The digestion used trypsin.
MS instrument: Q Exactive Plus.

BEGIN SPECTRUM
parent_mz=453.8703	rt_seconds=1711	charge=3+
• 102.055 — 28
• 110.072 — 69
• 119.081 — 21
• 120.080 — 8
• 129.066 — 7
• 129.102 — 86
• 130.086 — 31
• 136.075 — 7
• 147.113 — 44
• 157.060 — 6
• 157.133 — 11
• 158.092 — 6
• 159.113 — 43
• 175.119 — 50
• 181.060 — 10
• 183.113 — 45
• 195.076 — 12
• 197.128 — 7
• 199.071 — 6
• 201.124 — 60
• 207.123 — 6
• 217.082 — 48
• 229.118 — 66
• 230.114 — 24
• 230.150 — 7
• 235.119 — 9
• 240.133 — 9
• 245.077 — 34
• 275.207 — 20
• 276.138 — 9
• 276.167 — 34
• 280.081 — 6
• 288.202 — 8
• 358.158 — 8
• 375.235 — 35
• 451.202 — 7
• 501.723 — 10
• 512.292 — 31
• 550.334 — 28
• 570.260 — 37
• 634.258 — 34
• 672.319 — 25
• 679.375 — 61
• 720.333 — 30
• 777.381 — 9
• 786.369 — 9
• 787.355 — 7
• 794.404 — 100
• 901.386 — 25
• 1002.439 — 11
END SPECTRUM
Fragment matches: 175.119 y1+ | 276.167 y2+ | 375.235 y3+ | 512.292 y4+ | 672.319 y5+ | 786.369 y6+ | 901.386 y7+ | 451.202 y7++ | 1002.439 y8+ | 501.723 y8++ | 229.118 b2+ | 358.158 b3+ | 158.092 y1-NH3+ | 201.124 a2+ | 102.055 immonium E | 110.072 immonium H
What it could be:
1. LDETDNC[Carbamidomethyl]HVTR - confident, 99%
Modified residues: carbamidomethylation on C7
Calculated monoisotopic mass: 1358.5885 Da
Precursor mass error: +0.4 ppm
Intensity explained: 36%
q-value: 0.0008
Termini: one end was not made by the enzyme
Order not shown by the fragments: L1-D2